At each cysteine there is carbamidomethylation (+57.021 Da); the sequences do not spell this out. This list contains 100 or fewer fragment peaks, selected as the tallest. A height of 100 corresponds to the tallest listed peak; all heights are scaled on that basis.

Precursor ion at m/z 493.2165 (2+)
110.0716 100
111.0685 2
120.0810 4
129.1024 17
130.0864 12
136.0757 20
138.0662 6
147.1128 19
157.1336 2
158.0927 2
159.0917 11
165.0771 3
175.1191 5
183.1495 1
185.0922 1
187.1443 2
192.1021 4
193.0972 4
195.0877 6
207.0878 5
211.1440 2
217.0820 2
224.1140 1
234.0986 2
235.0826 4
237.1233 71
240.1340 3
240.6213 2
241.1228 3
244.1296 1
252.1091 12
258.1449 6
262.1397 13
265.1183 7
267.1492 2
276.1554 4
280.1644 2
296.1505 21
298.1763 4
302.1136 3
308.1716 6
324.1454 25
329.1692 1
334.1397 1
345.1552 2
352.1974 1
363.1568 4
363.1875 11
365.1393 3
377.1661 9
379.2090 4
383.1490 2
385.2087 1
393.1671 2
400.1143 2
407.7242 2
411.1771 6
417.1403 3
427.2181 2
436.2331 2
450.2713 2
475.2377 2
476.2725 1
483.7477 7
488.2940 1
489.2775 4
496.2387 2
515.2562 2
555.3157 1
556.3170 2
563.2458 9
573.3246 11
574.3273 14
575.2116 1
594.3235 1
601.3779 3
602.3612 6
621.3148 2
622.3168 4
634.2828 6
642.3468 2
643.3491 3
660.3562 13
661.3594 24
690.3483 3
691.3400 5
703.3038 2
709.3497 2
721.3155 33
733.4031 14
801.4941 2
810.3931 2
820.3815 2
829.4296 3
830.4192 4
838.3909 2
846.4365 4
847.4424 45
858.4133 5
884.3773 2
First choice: TYSAWDDK, secure, 99%
Molecular formula: C44H60N10O16; Precursor error: -0.4 ppm; Source protein: cysteine--tRNA ligase (A0A0F7SK23); Residues: 765-772; Organism: Phaffia rhodozyma; Stretches of unproven order: none
Peak identities:
* 237.1233 = a2
* 721.3155 = y6
* 136.0757 = Y immonium
* 147.1128 = y1
* 129.1024 = y1-H2O
* 262.1397 = y2
* 130.0864 = y1-NH3
* 159.0917 = W immonium
* 563.2458 = y4
* 377.1661 = y3
* 265.1183 = b2
* 634.2828 = y5
* 417.1403 = internal WDD
* 884.3773 = y7
* 703.3038 = y6-H2O
* 345.1552 = internal SAW
* 244.1296 = y2-H2O
* 334.1397 = b3-H2O
Likely also present: HWSPLSEK, 2+, precursor 492.25. Ions: y2 276.1554, b2 324.1454, y3 363.1875, b3 411.1771, y4 476.2725, y5 573.3246, b5 621.3148, y6 660.3562, y7 846.4365

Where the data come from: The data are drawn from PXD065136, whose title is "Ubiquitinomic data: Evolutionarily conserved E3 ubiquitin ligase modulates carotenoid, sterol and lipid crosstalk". The sample material stems from Phaffia rhodozyma. Sample details: strain: CBS 6938; genotype: wild type; material: cells; time: 12 h culture; extract: K-ε-GG ubiquitin remnant peptide enrichment. enzyme=trypsin. Run on Q Exactive HF-X, fragmented with HCD.